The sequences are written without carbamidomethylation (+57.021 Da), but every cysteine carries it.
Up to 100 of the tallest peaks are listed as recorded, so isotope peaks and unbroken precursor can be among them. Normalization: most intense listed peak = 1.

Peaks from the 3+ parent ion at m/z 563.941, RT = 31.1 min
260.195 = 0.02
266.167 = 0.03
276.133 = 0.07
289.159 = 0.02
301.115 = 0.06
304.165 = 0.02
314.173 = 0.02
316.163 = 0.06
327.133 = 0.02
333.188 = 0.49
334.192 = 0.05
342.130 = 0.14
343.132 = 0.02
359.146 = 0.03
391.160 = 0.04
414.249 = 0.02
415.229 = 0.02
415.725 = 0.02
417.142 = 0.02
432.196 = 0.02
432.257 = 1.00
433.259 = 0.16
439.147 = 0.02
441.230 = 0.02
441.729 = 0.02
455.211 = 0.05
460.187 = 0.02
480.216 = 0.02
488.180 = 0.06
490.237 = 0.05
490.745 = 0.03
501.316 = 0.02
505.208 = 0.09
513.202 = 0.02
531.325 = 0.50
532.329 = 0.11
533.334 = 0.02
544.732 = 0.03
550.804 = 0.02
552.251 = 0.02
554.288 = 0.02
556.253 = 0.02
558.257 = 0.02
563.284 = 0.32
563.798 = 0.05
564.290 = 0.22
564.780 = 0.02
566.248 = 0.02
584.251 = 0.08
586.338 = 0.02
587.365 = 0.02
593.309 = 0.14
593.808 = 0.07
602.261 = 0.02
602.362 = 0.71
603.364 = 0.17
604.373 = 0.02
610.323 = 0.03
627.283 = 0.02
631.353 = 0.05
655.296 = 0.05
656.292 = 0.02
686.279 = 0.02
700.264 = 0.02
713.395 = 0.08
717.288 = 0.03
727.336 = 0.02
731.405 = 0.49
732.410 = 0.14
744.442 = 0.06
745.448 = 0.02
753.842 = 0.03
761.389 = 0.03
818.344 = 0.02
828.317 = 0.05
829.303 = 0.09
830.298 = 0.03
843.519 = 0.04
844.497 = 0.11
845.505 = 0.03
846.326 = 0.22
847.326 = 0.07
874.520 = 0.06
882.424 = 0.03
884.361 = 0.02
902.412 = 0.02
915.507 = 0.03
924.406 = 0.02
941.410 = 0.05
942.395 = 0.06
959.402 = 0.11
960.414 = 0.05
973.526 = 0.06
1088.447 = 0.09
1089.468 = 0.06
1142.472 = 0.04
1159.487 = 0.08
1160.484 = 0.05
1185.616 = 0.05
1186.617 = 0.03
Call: GFADNPDELEAVVTGR (confidence 99%)
PTMs: none; Molecular formula: C72H112N20O27; Monoisotopic mass: 1688.8006 Da; Share of listed intensity explained: 78%; Bonds covered: 11 of 15; Protein match: Twitching motility protein (MXAN_6705, Q1CXQ1); Position in protein: 528-543; Order not fixed by the main ion series: G1-A3, T14-R16
Fragment annotation: 432.257: y4, 602.362: y6, 531.325: y5, 731.405: y7, 333.188: y3, 846.326: b8, 603.364: y6 iso1, 433.259: y4 iso1, 593.309: y11++, 342.130: internal PDE, 732.410: y7 iso1, 959.402: b9, 532.329: y5 iso1, 844.497: y8, 505.208: b5, 829.303: b8-NH3, 1088.447: b10, 584.251: b6-H2O, 1159.487: b11, 713.395: y7-H2O, 593.808: y11++ iso1, 276.133: b3, 847.326: b8 iso1, 973.526: y9, 301.115: internal ADN, 488.180: b5-NH3, 942.395: b9-NH3, 316.163: y3-NH3, 334.192: y3 iso1, 455.211: internal PDEL, 828.317: b8-H2O, 1160.484: b11 iso1, 1185.616: y11, 655.296: internal PDELEA, 941.410: b9-H2O, 1142.472: b11-NH3, 391.160: b4, 266.167: y5++, 845.505: y8 iso1, 1186.617: y11 iso1, 717.288: b7, 830.298: b8-NH3 iso1, 415.229: y4-NH3, 558.257: precursor-NH3+++, 700.264: b7-NH3, 314.173: internal LEA, 533.334: y5 iso2, 327.133: internal DNP, 602.261: b6, 343.132: internal PDE iso1, 414.249: y4-H2O

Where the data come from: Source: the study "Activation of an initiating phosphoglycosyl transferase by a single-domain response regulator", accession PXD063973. Origin (species): Myxococcus xanthus DK 1622. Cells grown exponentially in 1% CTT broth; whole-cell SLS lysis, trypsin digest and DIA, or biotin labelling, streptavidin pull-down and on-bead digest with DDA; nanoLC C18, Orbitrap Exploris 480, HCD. The sample: strain: DK1622 background; material: cells. Digested with trypsin. MS2 spectra: HCD, acquired on Orbitrap Exploris 480.